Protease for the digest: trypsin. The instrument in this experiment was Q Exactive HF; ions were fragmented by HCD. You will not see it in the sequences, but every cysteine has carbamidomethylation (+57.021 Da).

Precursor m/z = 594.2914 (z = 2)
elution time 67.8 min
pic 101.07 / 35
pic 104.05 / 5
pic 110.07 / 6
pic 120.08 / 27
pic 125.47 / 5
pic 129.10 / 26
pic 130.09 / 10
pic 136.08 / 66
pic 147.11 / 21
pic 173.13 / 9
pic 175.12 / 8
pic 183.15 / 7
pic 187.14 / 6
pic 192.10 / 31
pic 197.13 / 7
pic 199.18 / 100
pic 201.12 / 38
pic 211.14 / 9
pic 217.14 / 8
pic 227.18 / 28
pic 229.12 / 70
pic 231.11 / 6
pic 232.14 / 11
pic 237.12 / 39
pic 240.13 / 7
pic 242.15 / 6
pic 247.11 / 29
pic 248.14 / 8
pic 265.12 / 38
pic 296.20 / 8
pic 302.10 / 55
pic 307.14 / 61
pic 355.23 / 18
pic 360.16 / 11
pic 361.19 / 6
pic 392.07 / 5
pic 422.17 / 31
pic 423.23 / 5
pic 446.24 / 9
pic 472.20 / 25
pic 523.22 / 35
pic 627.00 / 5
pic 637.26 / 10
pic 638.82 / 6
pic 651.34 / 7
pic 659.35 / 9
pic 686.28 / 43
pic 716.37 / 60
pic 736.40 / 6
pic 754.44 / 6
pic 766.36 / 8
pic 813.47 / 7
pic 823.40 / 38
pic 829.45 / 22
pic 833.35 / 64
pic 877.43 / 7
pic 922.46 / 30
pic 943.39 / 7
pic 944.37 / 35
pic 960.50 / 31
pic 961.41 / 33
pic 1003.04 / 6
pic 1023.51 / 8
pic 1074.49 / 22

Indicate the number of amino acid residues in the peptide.
9 residues long.

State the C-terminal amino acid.
K, that is, lysine.

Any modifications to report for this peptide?
No.

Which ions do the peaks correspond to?
y1 (147.11), y2 (307.14), y3 (422.17), y4 (523.22), y5 (686.28), y6 (833.35), y7 (961.41), y8 (1074.49), b2 (227.18), b3 (355.23), y1-H2O (129.10), y1-NH3 (130.09), y7-H2O++ (472.20), a2 (199.18), int. YT-CO (237.12), int. LQ (242.15), int. YT-H2O (247.11), int. YT (265.12), Imm-Q (101.07), Imm-F (120.08), Imm-Y (136.08)

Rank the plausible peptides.
#1 ILQFYTDCK [almost certain]

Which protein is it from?
1,2-diacylglycerol 3-glucosyltransferase (BSQ49_08740, A0A3S6QQA5, Liquorilactobacillus hordei), residues 370 to 378.

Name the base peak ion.
m/z 199.18 is identified as a2, representing the first 2 residues (IL), charge 1+, minus CO.

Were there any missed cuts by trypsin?
The peptide contains none.